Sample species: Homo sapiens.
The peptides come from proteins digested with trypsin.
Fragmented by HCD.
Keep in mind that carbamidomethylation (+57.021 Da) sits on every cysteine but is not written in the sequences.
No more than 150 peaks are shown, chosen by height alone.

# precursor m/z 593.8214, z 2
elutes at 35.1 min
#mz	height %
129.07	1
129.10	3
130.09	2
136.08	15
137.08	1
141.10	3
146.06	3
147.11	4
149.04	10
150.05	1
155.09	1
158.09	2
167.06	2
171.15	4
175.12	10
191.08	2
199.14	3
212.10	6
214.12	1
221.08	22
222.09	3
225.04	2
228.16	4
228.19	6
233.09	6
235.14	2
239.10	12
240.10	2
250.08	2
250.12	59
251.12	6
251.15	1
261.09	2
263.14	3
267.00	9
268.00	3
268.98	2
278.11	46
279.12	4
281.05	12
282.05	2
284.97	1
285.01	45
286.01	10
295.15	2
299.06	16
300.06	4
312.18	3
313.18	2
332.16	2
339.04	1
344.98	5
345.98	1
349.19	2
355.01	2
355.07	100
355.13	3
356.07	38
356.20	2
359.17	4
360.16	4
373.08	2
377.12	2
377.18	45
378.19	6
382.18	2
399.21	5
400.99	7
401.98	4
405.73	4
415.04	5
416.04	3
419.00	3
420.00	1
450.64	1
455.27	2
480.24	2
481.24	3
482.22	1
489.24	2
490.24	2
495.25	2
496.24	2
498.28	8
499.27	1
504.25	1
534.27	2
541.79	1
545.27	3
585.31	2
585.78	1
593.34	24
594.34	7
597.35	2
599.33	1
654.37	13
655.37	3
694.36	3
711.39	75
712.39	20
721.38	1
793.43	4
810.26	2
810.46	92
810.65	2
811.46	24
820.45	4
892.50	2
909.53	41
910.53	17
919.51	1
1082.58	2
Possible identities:
  NYVVGGVVSHR | 99%
Modifications: none
Formula: C52H83N17O15
Monoisotopic mass: 1185.6255 Da
Mass error: +2.4 ppm
Intensity explained: 55%
Cleavages seen: 9 of 10
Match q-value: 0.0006
Neutral mass: 1185.628 Da
Stretches of unproven order: N1-Y2
Peak annotations: imm(Y) at 136.08; imm(Y) M+1 at 137.08; y1-NH3 at 158.09; int VV-CO at 171.15; y1 at 175.12; int VV at 199.14; int VGG at 214.12; int YV-CO at 235.14; a2 at 250.12; a2 M+1 at 251.12; b2-NH3 at 261.09; int YV at 263.14; b2 at 278.11; b2 M+1 at 279.12; y2-NH3 at 295.15; y2 at 312.18; a3 at 349.19; y7 2+ at 356.20; b3-H2O at 359.17; b3-NH3 at 360.16; b3 at 377.18; b3 M+1 at 378.19; y3-NH3 at 382.18; y3 at 399.21; y8 2+ at 405.73; y9 2+ at 455.27; y4 at 498.28; prec-NH3 2+ at 585.31; y5 at 597.35; y6 at 654.37; y6 M+1 at 655.37; y7-NH3 at 694.36; y7 at 711.39; y7 M+1 at 712.39; y8-NH3 at 793.43; y8 at 810.46; y8 M+1 at 811.46; y9-NH3 at 892.50; y9 at 909.53; y9 M+1 at 910.53